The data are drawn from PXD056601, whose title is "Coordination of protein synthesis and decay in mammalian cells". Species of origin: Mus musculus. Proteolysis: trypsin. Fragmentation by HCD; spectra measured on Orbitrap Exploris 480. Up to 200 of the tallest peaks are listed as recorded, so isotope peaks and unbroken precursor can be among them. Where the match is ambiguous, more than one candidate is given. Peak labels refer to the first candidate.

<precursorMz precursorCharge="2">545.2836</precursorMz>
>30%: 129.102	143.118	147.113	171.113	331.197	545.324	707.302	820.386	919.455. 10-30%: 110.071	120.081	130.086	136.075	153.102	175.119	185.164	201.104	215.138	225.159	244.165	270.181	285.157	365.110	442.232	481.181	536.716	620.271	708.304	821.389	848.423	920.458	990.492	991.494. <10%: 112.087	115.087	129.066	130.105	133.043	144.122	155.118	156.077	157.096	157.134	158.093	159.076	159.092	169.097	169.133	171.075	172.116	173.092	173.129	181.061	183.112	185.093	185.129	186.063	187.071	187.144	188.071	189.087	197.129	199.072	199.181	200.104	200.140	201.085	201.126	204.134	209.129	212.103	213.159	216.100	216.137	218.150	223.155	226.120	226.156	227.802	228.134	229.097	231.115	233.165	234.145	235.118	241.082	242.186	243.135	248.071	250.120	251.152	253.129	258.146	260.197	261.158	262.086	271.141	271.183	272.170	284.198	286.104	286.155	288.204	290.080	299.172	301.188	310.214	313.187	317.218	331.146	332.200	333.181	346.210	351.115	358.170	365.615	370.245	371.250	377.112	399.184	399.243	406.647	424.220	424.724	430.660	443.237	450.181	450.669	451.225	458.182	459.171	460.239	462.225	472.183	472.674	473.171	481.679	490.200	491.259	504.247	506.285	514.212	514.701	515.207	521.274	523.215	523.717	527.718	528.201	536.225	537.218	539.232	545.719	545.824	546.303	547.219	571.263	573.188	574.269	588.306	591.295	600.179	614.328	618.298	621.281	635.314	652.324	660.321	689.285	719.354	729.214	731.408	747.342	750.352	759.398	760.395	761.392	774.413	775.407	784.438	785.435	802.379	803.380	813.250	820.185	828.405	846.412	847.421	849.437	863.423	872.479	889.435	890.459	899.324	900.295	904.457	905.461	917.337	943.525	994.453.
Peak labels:
m/z 171.113: b2
m/z 707.302: y6
m/z 820.386: y7
m/z 331.197: y3
m/z 129.102: y1-H2O
m/z 143.118: a2
m/z 919.455: y8
m/z 147.113: y1
m/z 821.389: y7 13C
m/z 185.164: int. VL-CO
m/z 270.181: b3
m/z 990.492: y9
m/z 708.304: y6 13C
m/z 620.271: y5
m/z 130.086: y1-NH3
m/z 920.458: y8 13C
m/z 991.494: y9 13C
m/z 442.232: y4-H2O
m/z 153.102: b2-H2O
m/z 332.200: y3 13C
m/z 213.159: int. VL
m/z 313.187: y3-H2O
m/z 234.145: y2
m/z 133.043: C(cam) immonium
m/z 460.239: y4
m/z 802.379: y7-H2O
m/z 172.116: b2 13C
m/z 377.112: int. SC(cam)E
m/z 490.200: int. LSC(cam)E
m/z 248.071: int. SC(cam)
m/z 290.080: int. C(cam)E
m/z 271.183: b3 13C
m/z 216.137: y2-H2O
m/z 185.093: int. PS
m/z 130.105: y1-H2O 13C
m/z 689.285: y6-H2O
m/z 284.198: int. AVL
m/z 803.380: y7-H2O 13C
m/z 144.122: a2 13C
m/z 451.225: y8-H2O++
m/z 242.186: a3
m/z 157.096: int. PS-CO
m/z 443.237: y4-H2O 13C
m/z 262.086: int. C(cam)E-CO
Rank 1: VAVLSC(cam)EPSK (near certain, 99%)
Mods: carbamidomethylation on C6
Molecular formula: C46H80N12O16S
Calculated mass: 1088.5536 Da
Precursor error: -0.9 ppm
Intensity explained: 51%
From protein: Protein RRP5 homolog (Pdcd11, Q6NS46)
Location: 594-603
Protein's organism: Mus musculus